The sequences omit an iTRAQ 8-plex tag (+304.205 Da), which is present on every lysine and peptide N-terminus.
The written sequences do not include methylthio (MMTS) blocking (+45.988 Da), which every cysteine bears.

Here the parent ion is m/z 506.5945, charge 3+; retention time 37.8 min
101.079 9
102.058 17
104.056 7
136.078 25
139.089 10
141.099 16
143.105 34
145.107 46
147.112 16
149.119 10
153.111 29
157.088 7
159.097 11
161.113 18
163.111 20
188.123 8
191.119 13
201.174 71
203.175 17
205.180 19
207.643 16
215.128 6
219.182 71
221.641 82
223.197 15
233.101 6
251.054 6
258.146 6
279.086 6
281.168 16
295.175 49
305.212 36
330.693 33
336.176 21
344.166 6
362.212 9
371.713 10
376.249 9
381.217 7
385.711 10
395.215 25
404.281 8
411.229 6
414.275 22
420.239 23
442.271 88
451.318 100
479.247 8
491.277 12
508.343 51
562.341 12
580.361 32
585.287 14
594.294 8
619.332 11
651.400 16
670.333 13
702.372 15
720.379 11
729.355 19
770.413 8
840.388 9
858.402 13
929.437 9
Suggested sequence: HFAECEK 99%
Formula: C52[13C]14H104N16[15N]2O18S2
Calculated monoisotopic mass: 1516.7628 Da
Mass error: -0.7 ppm
Backbone bonds with an ion: 6 of 6
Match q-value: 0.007
Measured neutral mass: 1516.762 Da
Order not fixed by the main ion series: none
Fragment assignments:
101.079 9 ?
102.058 17 ?
104.056 7 ?
136.078 25 ?
139.089 10 ?
141.099 16 ?
143.105 34 ?
145.107 46 ?
147.112 16 ?
149.119 10 ?
153.111 29 ?
157.088 7 ?
159.097 11 ?
161.113 18 ?
163.111 20 ?
188.123 8 ?
191.119 13 ?
201.174 71 ?
203.175 17 ?
205.180 19 ?
207.643 16 ?
215.128 6 ?
219.182 71 ?
221.641 82 b1 2+
223.197 15 ?
233.101 6 ?
251.054 6 ?
258.146 6 ?
279.086 6 ?
281.168 16 ?
295.175 49 b2 2+
305.212 36 cleaved tag
330.693 33 b3 2+
336.176 21 ?
344.166 6 ?
362.212 9 ?
371.713 10 ?
376.249 9 ?
381.217 7 ?
385.711 10 ?
395.215 25 b4 2+
404.281 8 ?
411.229 6 ?
414.275 22 a1
420.239 23 ?
442.271 88 b1
451.318 100 y1
479.247 8 ?
491.277 12 ?
508.343 51 ?
562.341 12 ?
580.361 32 y2
585.287 14 ?
594.294 8 ?
619.332 11 ?
651.400 16 ?
670.333 13 ?
702.372 15 ?
720.379 11 ?
729.355 19 y3
770.413 8 ?
840.388 9 y4-H2O
858.402 13 y4
929.437 9 y5

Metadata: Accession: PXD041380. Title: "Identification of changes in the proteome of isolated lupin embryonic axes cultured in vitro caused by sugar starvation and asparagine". Species listed for the study: Lupinus albus and Lupinus mutabilis. Sample conditions: material: embryonic axes; time: 96 h in vitro culture; medium: Heller medium. Digested with trypsin. Acquisition instrument: Q Exactive.